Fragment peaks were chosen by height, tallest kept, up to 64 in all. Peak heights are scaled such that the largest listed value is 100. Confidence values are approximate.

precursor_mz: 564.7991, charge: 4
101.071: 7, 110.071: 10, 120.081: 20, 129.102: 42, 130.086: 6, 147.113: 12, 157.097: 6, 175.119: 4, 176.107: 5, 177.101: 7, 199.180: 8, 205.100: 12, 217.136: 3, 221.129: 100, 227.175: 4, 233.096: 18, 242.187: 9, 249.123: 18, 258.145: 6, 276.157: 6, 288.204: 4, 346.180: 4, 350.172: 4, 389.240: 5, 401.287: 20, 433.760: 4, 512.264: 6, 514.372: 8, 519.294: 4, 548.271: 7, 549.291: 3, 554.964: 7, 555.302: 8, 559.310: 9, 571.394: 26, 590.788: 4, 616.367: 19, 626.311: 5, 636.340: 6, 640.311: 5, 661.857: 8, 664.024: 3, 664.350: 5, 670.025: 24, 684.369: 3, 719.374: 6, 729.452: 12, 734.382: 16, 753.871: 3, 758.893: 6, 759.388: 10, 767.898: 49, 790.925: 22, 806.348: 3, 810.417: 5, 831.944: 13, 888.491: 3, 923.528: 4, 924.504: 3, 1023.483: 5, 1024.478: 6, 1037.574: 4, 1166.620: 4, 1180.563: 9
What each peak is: 110.071 [imm(H)], 120.081 [imm(F)], 129.102 [y1-H2O], 130.086 [y1-NH3], 147.113 [y1], 157.097 [int(GV)], 199.180 [int(IL-CO)], 205.100 [int(TM-CO)], 221.129 [a2], 227.175 [int(IL)], 233.096 [int(TM)], 242.187 [int(IK)], 249.123 [b2], 258.145 [y2-H2O], 276.157 [y2], 346.180 [int(TMI)], 350.172 [b3], 389.240 [y3], 433.760 [y8++], 512.264 [y15+++], 519.294 [y10++], 554.964 [y16+++], 555.302 [y16+++ isotope], 616.367 [y6], 636.340 [y18+++], 661.857 [y13++], 670.025 [y19+++], 719.374 [y14++], 729.452 [y7], 758.893 [y15-H2O++], 759.388 [y15-NH3++], 767.898 [y15++], 831.944 [y16++], 888.491 [y17++], 923.528 [y9], 1037.574 [y10], 1166.620 [y11]
Suggested sequence: TFTMIKPDGVENGHIGGILEK
Probability correct: 0.99
Modifications: none
Matched intensity: 71%
From protein: Nucleoside diphosphate kinase (ndk, F0RH61)
Residues: 6-26
Organism: Cellulophaga lytica
Neutral mass: 2255.167 Da
Residues whose order the peaks leave open: T1-F2, G9-V10, G16-I18

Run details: Species listed for the study: Cellulophaga lytica and Pseudosulfitobacter pseudonitzschiae. The sample: material: cells from agar colonies; medium: RMAR agar (1.2% agar). Digested with trypsin. Peptides were fragmented with HCD and the spectra were recorded on Orbitrap Exploris 480.